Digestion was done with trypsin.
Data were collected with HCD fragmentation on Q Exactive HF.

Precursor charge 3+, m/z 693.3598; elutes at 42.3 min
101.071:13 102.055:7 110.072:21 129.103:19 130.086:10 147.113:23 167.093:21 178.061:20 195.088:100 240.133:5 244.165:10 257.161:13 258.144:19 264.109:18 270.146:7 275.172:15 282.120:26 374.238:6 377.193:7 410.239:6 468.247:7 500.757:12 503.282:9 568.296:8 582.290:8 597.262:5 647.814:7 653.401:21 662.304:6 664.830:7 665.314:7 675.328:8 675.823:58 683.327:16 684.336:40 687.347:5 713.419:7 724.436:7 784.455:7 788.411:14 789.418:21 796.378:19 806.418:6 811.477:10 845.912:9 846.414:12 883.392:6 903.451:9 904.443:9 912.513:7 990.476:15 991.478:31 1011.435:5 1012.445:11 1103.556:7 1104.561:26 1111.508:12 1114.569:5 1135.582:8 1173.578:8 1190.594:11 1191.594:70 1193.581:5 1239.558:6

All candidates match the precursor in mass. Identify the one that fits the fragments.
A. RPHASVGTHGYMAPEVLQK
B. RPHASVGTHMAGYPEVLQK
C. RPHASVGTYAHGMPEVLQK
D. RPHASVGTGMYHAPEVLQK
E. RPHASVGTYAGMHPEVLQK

Chosen: A (RPHASVGTHGYMAPEVLQK). How many b and y ions match? 15 for A, 11 for B, 9 for C, 11 for D and 9 for E.

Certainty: almost certain
Matched peaks: [(101.071, "imm Q"), (102.055, "imm E"), (110.072, "imm H"), (129.103, "y1-H2O"), (130.086, "y1-NH3"), (147.113, "y1"), (244.165, "y4 2+"), (257.161, "y2-H2O"), (258.144, "y2-NH3"), (275.172, "y2"), (500.757, "b10 2+"), (568.296, "y10 2+"), (582.290, "b11 2+"), (647.814, "b12 2+"), (683.327, "b13 2+"), (687.347, "y12 2+"), (713.419, "y6"), (784.455, "y7"), (788.411, "b8-H2O"), (796.378, "b15 2+"), (806.418, "b8"), (845.912, "b16 2+"), (846.414, "b16 2+ isotope"), (904.443, "y17-NH3 2+"), (1135.582, "y10")]
Looks chimeric with: GHSLSDGLDEVQK, 2+, precursor 692.84. Ions: b2 195.088, b3 282.120, y3 374.238, y4 503.282, b6 597.262, y9 990.476, b10 1011.435, y10 1103.556, y11 1190.594